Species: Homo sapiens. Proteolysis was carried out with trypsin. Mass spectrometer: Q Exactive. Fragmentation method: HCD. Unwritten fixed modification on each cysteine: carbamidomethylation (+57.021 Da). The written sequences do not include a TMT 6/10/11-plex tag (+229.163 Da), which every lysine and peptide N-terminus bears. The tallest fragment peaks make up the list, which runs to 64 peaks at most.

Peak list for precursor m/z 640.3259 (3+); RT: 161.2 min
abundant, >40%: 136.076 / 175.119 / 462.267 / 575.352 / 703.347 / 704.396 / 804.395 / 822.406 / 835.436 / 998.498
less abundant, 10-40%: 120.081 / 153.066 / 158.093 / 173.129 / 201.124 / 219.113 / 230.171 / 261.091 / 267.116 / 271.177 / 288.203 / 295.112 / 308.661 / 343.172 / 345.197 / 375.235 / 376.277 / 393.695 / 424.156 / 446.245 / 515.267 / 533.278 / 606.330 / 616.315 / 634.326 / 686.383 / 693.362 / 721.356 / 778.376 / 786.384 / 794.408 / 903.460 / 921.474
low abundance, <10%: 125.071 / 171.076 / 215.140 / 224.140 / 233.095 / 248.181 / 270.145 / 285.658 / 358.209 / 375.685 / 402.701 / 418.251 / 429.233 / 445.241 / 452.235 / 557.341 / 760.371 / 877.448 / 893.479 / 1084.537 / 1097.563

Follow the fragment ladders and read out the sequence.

Precursor at m/z 640.3259 and 3+, hence neutral mass 1917.956 Da.

The y ladder begins at 19.018 (water plus a proton) and is read from the C-terminus:
y1 175.119: +156.101 = R
y2 288.203: +113.084 = L/I
y3 375.235: +87.032 = S
y4 462.267: +87.032 = S
y5 575.352: +113.085 = L/I
y6 704.396: +129.044 = E
y7 835.436: +131.040 = M
y8 998.498: +163.062 = Y
y9 1097.563: +99.065 = V
MH+ minus the last y ion: 821.40 = a gap, not read here

Stepping through the b ions from the N-terminus, beginning from a proton (1.007):
b1 345.197: +344.190 = D with the terminal +229.16
b2 446.245: +101.048 = T
b3 533.278: +87.033 = S
b4 634.326: +101.048 = T
b5 721.356: +87.030 = S
b6 822.406: +101.050 = T
b7 921.474: +99.068 = V
b8 1084.537: +163.063 = Y

The peptide comes out as DTSTSTVYMELSSLR, calculated mass 1917.956 Da. Caveat: nothing in these steps tells L from I.

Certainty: very strong, 99%
Identified fragments: 136.076 = imm(Y), 158.093 = y1-17, 173.129 = int. TV-28, 175.119 = y1, 201.124 = int. TV, 230.171 = whole tag, 233.095 = int. ME-28, 261.091 = int. ME, 267.116 = int. YM-28, 271.177 = y2-17, 288.203 = y2, 295.112 = int. YM, 345.197 = b1, 358.209 = y3-17, 375.235 = y3, 418.251 = a2, 424.156 = int. YME, 445.241 = y4-17, 446.245 = b2, 462.267 = y4, 515.267 = b3-18, 533.278 = b3, 557.341 = y5-18, 575.352 = y5, 606.330 = a4, 616.315 = b4-18, 634.326 = b4, 686.383 = y6-18, 693.362 = a5, 703.347 = b5-18, 704.396 = y6, 721.356 = b5, 794.408 = a6, 804.395 = b6-18, 822.406 = b6, 835.436 = y7, 893.479 = a7, 903.460 = b7-18, 921.474 = b7, 998.498 = y8, 1084.537 = b8, 1097.563 = y9